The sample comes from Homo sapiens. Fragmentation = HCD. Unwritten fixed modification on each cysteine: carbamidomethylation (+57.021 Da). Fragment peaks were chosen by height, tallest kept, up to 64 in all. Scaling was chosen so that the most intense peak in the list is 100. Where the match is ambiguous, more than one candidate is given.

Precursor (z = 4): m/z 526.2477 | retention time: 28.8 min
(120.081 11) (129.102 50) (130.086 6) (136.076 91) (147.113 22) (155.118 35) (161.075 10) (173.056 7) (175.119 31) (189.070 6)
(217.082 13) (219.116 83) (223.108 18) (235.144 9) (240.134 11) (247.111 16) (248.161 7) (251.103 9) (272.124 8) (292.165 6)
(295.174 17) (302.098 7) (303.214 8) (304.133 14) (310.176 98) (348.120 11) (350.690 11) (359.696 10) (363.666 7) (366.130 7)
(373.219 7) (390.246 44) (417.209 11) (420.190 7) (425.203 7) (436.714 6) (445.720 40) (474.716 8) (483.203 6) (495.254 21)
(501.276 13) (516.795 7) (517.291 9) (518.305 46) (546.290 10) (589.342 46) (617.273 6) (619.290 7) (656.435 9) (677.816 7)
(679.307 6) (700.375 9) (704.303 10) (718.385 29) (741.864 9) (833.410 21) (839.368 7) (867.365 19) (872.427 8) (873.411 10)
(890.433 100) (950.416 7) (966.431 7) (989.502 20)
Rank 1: M[Oxidation]VGMGQKDSYVGDEAQSKR
Estimated confidence: near certain
Matched intensity: 69%
Bonds covered: 14 of 18
Observed mass: 2100.962 Da
Fragment annotation:
ion	m/z
imm(Y)	136.076
internal GM-CO	161.075
internal GD	173.056
y1	175.119
internal GM	189.070
a2	219.116
internal SY-CO	223.108
y6+++	240.134
b2	247.111
internal SY	251.103
internal VGD	272.124
y5++	295.174
internal GDE	302.098
y2	303.214
b3	304.133
internal DSY-H2O	348.120
y6-H2O++	350.690
y6++	359.696
internal DSY	366.130
y3-NH3	373.219
y3	390.246
y7++	417.209
y8-H2O++	436.714
y8++	445.720
y9++	495.254
y4-NH3	501.276
y4	518.305
y5	589.342
y17+++	619.290
y12++	677.816
y6-H2O	700.375
y6	718.385
y13++	741.864
y7	833.410
y8-H2O	872.427
y8-NH3	873.411
y8	890.433
b9	950.416
y9	989.502